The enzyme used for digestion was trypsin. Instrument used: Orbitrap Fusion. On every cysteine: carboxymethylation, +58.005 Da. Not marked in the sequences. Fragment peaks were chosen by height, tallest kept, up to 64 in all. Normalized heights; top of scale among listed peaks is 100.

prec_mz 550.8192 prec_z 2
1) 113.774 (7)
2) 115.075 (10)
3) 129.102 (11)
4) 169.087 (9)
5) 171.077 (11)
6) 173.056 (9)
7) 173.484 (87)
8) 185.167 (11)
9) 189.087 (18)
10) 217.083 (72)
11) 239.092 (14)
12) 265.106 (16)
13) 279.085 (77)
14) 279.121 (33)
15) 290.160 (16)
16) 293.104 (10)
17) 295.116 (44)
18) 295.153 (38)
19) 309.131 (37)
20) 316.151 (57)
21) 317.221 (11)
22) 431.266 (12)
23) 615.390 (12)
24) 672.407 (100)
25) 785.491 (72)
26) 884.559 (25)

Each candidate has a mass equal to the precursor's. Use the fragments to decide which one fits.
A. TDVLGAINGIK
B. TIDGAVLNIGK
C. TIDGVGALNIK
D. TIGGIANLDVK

Choice A (TDVLGAINGIK).

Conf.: near certain
Fragment assignments: 317.221 is y3+, 431.266 is y4+, 615.390 is y6+, 672.407 is y7+, 785.491 is y8+, 884.559 is y9+, 217.083 is b2+, 316.151 is b3+, 129.102 is y1-H2O+, 189.087 is a2+